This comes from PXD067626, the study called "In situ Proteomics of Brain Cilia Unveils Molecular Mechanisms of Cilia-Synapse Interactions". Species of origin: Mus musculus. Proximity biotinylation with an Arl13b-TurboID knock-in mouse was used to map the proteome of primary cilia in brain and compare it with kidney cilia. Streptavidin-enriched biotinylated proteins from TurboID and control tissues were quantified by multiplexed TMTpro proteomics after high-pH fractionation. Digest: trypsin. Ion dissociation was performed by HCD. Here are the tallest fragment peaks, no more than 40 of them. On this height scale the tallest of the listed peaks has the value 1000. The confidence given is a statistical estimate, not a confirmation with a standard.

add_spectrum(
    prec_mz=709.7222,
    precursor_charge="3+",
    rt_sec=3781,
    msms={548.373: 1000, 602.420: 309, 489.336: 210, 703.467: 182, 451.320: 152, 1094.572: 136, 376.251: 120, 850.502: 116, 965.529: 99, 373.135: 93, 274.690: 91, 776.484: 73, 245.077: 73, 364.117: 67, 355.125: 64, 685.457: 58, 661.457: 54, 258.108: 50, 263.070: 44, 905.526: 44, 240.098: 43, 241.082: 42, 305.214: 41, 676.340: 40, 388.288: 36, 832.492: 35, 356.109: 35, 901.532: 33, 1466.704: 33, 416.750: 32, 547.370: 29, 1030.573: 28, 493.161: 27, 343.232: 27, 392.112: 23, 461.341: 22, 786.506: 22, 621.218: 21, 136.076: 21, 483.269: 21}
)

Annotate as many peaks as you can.
451.32,y1 +K[TMTpro]
548.37,y2 +P
274.69,y2^2
661.46,y3 +L
776.48,y4 +D
905.53,y5 +E
376.25,b1 +[TMTpro]-A
489.34,b2 +I
602.42,b3 +L
703.47,b4 +T
850.50,b5 +M[Oxidation]
965.53,b6 +D
1094.57,b7 +E
1466.70,b10 +QED
685.46,b4-H2O
786.51,b5-CH4SO
832.49,b5-H2O
901.53,b6-CH4SO
1030.57,b7-CH4SO
461.34,a2
240.10,int EQ-H2O
245.08,int DE
258.11,int EQ
263.07,int M[Oxidation]D
355.13,int DEQ-H2O
364.12,int TM[Oxidation]D
373.14,int DEQ
392.11,int M[Oxidation]DE
493.16,int TM[Oxidation]DE
305.21,cleaved tag

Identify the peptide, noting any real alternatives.
[TMTpro]-AILTM[Oxidation]DEQEDLPK[TMTpro]
Match probability: 0.99

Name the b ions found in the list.
b1, b2, b3, b4, b5, b6, b7 and b10.

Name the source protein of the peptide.
Disheveled-associated activator of morphogenesis 1 (Daam1, Q8BPM0), residues 712 to 724.

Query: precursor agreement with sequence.
Against the calculated m/z of 709.7215, the error is +1.0 ppm.